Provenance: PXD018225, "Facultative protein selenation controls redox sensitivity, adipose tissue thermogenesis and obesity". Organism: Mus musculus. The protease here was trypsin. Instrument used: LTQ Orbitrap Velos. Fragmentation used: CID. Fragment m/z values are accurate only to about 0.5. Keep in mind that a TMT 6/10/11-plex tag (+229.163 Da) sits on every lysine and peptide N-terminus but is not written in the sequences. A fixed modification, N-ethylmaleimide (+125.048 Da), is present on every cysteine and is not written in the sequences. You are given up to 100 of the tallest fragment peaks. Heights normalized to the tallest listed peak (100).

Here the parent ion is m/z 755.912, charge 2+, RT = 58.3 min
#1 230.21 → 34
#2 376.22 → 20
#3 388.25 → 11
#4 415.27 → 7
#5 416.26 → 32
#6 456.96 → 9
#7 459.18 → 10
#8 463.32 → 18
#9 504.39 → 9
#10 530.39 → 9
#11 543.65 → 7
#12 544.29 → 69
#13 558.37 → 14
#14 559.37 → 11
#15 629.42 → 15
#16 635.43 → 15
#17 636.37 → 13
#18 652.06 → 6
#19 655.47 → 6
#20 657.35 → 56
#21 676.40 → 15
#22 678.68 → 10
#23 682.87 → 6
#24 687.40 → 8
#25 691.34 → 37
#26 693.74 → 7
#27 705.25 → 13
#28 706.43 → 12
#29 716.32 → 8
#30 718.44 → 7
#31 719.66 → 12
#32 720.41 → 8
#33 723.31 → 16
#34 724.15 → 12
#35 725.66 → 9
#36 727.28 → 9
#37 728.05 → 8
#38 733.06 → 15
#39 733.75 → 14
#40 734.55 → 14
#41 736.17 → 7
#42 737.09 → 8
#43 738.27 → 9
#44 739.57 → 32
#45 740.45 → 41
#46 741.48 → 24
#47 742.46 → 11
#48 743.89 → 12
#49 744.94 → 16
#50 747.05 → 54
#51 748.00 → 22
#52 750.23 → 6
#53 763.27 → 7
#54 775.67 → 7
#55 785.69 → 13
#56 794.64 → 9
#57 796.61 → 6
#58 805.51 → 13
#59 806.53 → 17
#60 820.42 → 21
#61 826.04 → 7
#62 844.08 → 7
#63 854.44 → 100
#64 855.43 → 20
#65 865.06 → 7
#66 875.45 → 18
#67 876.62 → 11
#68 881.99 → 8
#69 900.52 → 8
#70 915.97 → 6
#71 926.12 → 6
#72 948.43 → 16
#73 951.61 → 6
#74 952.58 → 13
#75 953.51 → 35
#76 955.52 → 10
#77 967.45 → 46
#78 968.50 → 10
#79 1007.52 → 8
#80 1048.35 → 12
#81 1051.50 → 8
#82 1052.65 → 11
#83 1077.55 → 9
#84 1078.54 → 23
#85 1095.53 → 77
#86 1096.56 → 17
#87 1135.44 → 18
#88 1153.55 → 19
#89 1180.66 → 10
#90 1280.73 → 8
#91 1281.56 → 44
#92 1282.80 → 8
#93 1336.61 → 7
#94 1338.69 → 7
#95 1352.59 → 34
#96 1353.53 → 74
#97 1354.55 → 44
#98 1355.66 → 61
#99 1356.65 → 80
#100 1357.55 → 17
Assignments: y1 (376.22), y2 (463.32), y3 (691.34), y4 (854.44), y5 (967.45), y6 (1095.53), b1 (416.26), b2 (544.29), b3 (657.35), b4 (820.42), b5 (1048.35), b6 (1135.44), y6-H2O (1077.55), y6-NH3 (1078.54), a1 (388.25), a3 (629.42), precursor-H2O++ (747.05), y4 isotope (855.43), y5 isotope (968.50), y6 isotope (1096.56)
Possible sequences: {"WQIYCSK": "confident"}
Modified residues: only the fixed ones
Molecular formula: C65[13C]8H109N13[15N]2O17S
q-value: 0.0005
Precursor neutral mass: 1509.809 Da
Residues whose order the peaks leave open: none